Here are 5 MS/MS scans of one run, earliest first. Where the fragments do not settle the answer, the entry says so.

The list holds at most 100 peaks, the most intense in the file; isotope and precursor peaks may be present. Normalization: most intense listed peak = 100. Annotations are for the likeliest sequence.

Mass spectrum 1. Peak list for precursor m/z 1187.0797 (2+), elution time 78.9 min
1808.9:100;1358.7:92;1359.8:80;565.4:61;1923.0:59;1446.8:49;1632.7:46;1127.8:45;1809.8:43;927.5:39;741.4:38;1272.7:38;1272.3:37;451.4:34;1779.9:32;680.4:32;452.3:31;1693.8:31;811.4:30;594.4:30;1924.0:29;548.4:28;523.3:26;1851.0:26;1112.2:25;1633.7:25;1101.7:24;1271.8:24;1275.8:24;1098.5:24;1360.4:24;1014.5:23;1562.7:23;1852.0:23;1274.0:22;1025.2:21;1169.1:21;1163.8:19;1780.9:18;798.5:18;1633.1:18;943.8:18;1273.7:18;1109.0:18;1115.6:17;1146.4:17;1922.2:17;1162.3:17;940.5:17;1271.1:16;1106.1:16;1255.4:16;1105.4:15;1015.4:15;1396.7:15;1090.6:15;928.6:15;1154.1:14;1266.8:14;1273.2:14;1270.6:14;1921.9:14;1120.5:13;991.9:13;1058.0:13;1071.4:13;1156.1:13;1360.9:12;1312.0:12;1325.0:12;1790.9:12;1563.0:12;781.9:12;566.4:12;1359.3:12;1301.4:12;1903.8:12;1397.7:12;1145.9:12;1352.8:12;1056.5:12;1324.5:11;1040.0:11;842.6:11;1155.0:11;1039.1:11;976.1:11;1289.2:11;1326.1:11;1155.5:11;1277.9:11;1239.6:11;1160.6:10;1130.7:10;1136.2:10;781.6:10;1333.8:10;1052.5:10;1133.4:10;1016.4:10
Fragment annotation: b(15) at 1808.9; y(2) at 565.4; b(16) at 1923.0; y(11) at 1446.8; y(13) at 1632.7; b(15)+i at 1809.8; b(6) at 927.5; b(4) at 741.4; y(9) at 1272.7; y(1) at 451.4; y(14) at 1779.9; y(3) at 680.4; b(14) at 1693.8; y(4) at 811.4; b(3) at 594.4; b(16)+i at 1924.0; y(2)-17 at 548.4; b(2) at 523.3; b(8) at 1101.7; b(10) at 1275.8; y(7) at 1098.5; b(7) at 1014.5; b(13) at 1562.7; y(14)+i at 1780.9; b(5) at 798.5; y(5) at 940.5; b(7)+i at 1015.4; b(6)+i at 928.6; y(16) at 1921.9; b(15)-18 at 1790.9
ID: (tmtpro)-FAAFGESSSSGTEMN(deam)NK(tmtpro)
Est. probability: 90%
Alternatives: (tmtpro)-FAAFGESSSSGTEMNN(deam)K(tmtpro) 10%
Too few site-determining ions to place the modification firmly.

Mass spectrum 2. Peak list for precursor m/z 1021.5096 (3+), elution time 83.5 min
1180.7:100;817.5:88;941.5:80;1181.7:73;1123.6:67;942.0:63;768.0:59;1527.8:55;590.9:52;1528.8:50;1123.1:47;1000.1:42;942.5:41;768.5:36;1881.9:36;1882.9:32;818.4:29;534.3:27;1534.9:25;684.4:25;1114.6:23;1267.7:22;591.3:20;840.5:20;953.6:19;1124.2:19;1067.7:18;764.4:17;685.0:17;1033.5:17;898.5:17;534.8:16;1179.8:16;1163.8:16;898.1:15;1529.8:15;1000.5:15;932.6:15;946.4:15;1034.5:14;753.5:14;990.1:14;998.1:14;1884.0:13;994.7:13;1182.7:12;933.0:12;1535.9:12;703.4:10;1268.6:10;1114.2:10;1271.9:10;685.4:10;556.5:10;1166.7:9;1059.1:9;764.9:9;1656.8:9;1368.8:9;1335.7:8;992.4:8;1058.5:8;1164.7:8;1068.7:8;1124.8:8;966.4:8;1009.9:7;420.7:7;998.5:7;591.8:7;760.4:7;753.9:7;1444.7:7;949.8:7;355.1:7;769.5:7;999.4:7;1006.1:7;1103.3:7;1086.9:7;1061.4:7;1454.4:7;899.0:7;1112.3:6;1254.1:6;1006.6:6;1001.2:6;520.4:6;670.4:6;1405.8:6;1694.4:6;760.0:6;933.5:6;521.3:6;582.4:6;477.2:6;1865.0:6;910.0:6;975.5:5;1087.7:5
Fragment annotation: y(10) at 1180.7; y(7) at 817.5; y(16)^2 at 941.5; b(17)^2 at 1123.6; y(13) at 1527.8; y(10)^2 at 590.9; y(13)+i at 1528.8; b(11)^2 at 768.5; y(16) at 1881.9; y(16)+i at 1882.9; y(7)+i at 818.4; b(17)-18^2 at 1114.6; y(11) at 1267.7; b(5) at 840.5; b(6) at 953.6; y(13)^2 at 764.4; y(9) at 1033.5; b(13)^2 at 898.5; b(7)^2 at 534.8; y(16)-18^2 at 932.6; y(8) at 946.4; y(17)^2 at 998.1; y(6)-17 at 703.4; y(11)+i at 1268.6; b(20)^2 at 1271.9; b(2) at 556.5; b(16)^2 at 1059.1; y(14) at 1656.8; b(21)^2 at 1335.7; b(7) at 1068.7; b(5)^2 at 420.7; b(23)^2 at 1444.7; y(19)-18^2 at 1103.3; y(19)^2 at 1112.3; y(22)^2 at 1254.1; b(15)-18^2 at 1006.6; b(3) at 670.4
ID: (tmtpro)-NHNGLLN(deam)LPQEPYSFSEPAQQAM(ox)R
Est. probability: 75%
Alternatives: (tmtpro)-NHNGLLNLPQEPYSFSEPAQQAM(ox)R at M+1 10%; other 15%

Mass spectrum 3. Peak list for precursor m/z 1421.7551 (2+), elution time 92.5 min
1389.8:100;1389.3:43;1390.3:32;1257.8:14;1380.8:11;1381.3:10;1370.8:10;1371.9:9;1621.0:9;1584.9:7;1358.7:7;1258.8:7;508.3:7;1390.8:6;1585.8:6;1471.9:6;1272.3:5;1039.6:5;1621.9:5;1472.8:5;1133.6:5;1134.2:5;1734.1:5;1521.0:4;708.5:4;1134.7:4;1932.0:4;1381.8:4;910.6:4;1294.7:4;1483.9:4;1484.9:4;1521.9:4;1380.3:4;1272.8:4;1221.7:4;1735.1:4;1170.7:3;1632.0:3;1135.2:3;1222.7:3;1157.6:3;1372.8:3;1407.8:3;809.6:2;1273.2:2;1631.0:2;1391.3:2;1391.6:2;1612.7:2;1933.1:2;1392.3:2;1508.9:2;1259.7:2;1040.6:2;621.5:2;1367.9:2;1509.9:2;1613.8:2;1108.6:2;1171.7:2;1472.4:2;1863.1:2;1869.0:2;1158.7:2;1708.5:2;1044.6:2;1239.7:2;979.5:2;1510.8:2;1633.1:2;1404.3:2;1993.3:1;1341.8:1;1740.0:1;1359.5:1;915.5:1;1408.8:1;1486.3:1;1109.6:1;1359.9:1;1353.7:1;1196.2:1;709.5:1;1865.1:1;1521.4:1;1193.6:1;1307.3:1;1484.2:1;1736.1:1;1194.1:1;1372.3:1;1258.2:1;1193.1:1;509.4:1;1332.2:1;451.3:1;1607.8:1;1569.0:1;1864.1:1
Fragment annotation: y(9) at 1257.8; y(10) at 1370.8; y(10)+i at 1371.9; y(12) at 1621.0; b(11) at 1584.9; b(9) at 1358.7; y(2) at 508.3; b(11)+i at 1585.8; b(10) at 1471.9; y(7) at 1039.6; y(12)+i at 1621.9; y(13) at 1734.1; y(4) at 708.5; b(14) at 1932.0; y(6) at 910.6; y(11) at 1483.9; b(8) at 1221.7; y(13)+i at 1735.1; y(8) at 1170.7; b(8)+i at 1222.7; y(5) at 809.6; b(14)+i at 1933.1; y(7)+i at 1040.6; y(8)+i at 1171.7; y(4)+i at 709.5; y(2)+i at 509.4
ID: (tmtpro)-M(ox)VNGQEELHIISMETTSIGK(tmtpro) at M+1
Est. probability: 98%
Alternatives: none

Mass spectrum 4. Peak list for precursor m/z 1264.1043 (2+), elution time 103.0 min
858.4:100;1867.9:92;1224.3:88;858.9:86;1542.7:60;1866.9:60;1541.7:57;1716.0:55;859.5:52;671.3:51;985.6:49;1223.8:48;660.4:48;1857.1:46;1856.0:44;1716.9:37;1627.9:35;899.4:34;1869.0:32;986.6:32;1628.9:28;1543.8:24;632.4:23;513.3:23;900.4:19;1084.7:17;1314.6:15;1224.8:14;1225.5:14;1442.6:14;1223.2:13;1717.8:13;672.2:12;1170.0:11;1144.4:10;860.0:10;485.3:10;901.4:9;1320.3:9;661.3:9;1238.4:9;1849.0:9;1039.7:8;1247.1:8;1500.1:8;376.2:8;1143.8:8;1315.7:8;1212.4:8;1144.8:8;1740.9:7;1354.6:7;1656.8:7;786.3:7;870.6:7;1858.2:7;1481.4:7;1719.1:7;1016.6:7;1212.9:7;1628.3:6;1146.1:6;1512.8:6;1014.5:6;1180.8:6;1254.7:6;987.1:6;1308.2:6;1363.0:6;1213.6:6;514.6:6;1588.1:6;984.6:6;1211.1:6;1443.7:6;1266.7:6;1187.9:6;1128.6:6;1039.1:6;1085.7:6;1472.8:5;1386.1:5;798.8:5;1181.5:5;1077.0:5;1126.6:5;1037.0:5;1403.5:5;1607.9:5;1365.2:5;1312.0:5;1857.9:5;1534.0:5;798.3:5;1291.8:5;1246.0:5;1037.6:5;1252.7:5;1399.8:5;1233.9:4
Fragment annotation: y(12)+i at 1542.7; y(15) at 1866.9; y(12) at 1541.7; y(5) at 671.3; b(6) at 985.6; b(3) at 660.4; b(13)+i at 1857.1; b(13) at 1856.0; b(11) at 1627.9; y(7) at 899.4; b(6)+i at 986.6; a(3) at 632.4; b(2) at 513.3; y(7)+i at 900.4; b(7) at 1084.7; y(10) at 1314.6; y(11) at 1442.6; y(5)+i at 672.2; a(2) at 485.3; b(3)+i at 661.3; b(1) at 376.2; y(10)+i at 1315.7; b(12) at 1740.9; y(13) at 1656.8; y(6) at 786.3; b(5) at 870.6; b(10) at 1512.8; y(8) at 1014.5; prec-18^2 at 1254.7; y(11)+i at 1443.7; y(9) at 1128.6; b(7)+i at 1085.7
ID: (tmtpro)-AHFPLDVQWNDLDYMDSR at M+1
Est. probability: 99%
Alternatives: none

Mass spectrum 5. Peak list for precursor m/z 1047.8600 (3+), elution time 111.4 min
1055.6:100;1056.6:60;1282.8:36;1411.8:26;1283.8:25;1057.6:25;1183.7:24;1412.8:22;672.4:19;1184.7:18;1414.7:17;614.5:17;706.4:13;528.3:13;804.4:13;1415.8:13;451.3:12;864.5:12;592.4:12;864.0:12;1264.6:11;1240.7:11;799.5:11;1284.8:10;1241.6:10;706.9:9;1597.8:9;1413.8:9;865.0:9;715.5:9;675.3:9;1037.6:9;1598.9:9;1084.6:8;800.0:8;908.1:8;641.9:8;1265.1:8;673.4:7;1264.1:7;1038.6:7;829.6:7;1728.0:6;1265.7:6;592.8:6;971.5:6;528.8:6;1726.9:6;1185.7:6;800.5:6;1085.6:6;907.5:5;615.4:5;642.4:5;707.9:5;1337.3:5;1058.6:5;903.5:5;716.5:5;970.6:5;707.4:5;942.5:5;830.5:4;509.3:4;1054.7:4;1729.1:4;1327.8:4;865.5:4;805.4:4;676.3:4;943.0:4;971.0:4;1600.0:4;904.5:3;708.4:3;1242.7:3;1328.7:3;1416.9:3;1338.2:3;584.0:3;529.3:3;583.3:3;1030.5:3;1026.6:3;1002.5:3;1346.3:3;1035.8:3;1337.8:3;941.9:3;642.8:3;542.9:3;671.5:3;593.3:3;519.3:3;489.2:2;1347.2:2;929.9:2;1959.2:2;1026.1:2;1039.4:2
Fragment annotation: y(6) at 1055.6; y(6)+i at 1056.6; b(9) at 1282.8; b(10) at 1411.8; b(9)+i at 1283.8; y(7) or b(8) at 1183.7; b(10)+i at 1412.8; b(3) at 672.4; y(10) at 1414.7; y(2) at 614.5; b(10)^2 at 706.4; y(6)^2 at 528.3; y(10)+i at 1415.8; y(1) at 451.3; y(7)^2 or b(8)^2 at 592.4; b(12)^2 at 864.0; y(8) at 1240.7; b(11)^2 at 799.5; y(8)+i at 1241.6; b(11) at 1597.8; y(3) at 715.5; y(6)-18 at 1037.6; b(11)+i at 1598.9; b(7) at 1084.6; b(9)^2 at 641.9; b(3)+i at 673.4; b(20)^2 at 1264.1; y(4) at 829.6; b(12)+i at 1728.0; b(6) at 971.5; b(12) at 1726.9; b(13)^2 at 907.5; y(2)+i at 615.4; y(3)+i at 716.5; y(4)+i at 830.5; b(2) at 509.3; y(9) at 1327.8; y(9)+i at 1328.7; y(13)^2 at 929.9
ID: (tmtpro)-GFYPSDIVVEWESSGQPENTYK(tmtpro) at M+1
Est. probability: 40%
Alternatives: (tmtpro)-GFYPSDIVVEWESSGQ(deam)PENTYK(tmtpro) 25%; (tmtpro)-GFYPSDIVVEWESSGQPEN(deam)TYK(tmtpro) 25%; other 10%

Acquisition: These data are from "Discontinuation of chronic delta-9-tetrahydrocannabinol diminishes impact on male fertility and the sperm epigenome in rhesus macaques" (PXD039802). The sample was taken from Macaca mulatta. Experimental condition: run type: fraction series; material: seminal fluid; mixed conditions: pre-THC, moderate THC, heavy THC and post-discontinuation samples plus pooled reference. Digested with trypsin. Spectrometer: Orbitrap Fusion. Expect fragment mass errors of up to 0.5 m/z.